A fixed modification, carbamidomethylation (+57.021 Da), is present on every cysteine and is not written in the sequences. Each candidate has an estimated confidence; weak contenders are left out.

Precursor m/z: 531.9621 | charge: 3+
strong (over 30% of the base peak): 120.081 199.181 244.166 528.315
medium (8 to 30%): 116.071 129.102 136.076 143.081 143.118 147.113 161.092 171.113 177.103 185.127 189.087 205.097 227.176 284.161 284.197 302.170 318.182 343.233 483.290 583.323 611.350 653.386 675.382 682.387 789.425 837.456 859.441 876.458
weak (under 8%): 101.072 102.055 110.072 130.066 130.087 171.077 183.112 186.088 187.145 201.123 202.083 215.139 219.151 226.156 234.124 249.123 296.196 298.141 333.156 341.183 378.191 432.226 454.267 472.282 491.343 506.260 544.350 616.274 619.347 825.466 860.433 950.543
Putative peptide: STILGFVSNFGQVPK
Assignment confidence: confident
Mods: none | Formula: C74H116N18O21 | Calculated monoisotopic mass: 1592.8562 Da | Explained intensity: 71% | From protein: WD repeat- and FYVE domain-containing protein 4 (WDFY4, Q6ZS81) | Protein positions: 2797-2811 | Taxon: Homo sapiens
Assignments: imm(Q) 101.072 | imm(F) 120.081 | y1-18 129.102 | y1-17 130.087 | internal LG-28 143.118 | y1 147.113 | a2 161.092 | b2-18 171.077 | internal LG 171.113 | internal GF-28 177.103 | internal GQ 186.088 | internal TI-28 187.145 | b2 189.087 | internal IL-28 199.181 | internal SN 202.083 | internal GF 205.097 | internal TI 215.139 | y2-18 226.156 | internal IL 227.176 | y2 244.166 | b3-18 284.161 | internal ILG 284.197 | b3 302.170 | internal LGF 318.182 | internal FGQ 333.156 | y3 343.233 | internal FGQV 432.226 | b5-18 454.267 | b5 472.282 | y5 528.315 | b6 619.347 | y6 675.382 | y7 789.425 | y8 876.458

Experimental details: In terms of species, the sample is from Homo sapiens. Experimental condition: material: formalin-fixed paraffin-embedded tumor tissue; clinical group: diffuse large B-cell lymphoma; mixed: patient tumor and super-SILAC cell line standard; extract: tryptic peptides, strong anion exchange fractionation. Protease: trypsin. Fragmentation method: HCD.